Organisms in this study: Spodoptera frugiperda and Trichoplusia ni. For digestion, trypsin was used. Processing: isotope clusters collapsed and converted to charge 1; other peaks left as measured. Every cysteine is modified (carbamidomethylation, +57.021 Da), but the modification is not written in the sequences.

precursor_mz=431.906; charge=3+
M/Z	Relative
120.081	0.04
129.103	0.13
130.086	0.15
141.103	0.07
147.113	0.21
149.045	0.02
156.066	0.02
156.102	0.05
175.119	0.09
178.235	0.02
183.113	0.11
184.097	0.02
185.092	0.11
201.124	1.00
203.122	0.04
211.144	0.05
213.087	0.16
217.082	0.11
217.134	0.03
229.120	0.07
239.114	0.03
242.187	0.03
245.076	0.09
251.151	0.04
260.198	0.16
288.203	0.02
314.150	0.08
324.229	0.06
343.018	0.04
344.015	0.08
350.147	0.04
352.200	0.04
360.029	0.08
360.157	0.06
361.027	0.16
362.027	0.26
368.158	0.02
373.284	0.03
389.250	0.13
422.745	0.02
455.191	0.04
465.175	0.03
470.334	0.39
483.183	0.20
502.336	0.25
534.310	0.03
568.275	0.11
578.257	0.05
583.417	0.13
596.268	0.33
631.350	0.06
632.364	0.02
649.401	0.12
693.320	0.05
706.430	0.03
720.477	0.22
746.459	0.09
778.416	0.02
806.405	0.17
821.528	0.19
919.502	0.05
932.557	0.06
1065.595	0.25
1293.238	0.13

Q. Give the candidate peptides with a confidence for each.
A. DLDETHLPLLK (0.99)

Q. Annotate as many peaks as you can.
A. 201.124: a2 | 470.334: y4 | 1065.595: y9 | 720.477: y6 | 147.113: y1 | 483.183: internal-DETH | 821.528: y7 | 260.198: y2 | 130.086: y1-NH3 | 129.103: y1-H2O | 583.417: y5 | 217.082: internal-DE-CO | 245.076: internal-DE | 229.120: b2 | 324.229: internal-LPL | 932.557: y8-H2O | 211.144: internal-LP | 251.151: internal-HL | 352.200: internal-THL | 350.147: internal-ETH-H2O | 242.187: y2-H2O | 373.284: y3 | 239.114: internal-TH | 368.158: internal-ETH

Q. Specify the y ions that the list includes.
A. y1, y2, y3, y4, y5, y6, y7 and y9.

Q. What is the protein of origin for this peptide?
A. m7GpppX diphosphatase (LOC113505511, A0A7E5WTA2, Trichoplusia ni), residues 220 to 230.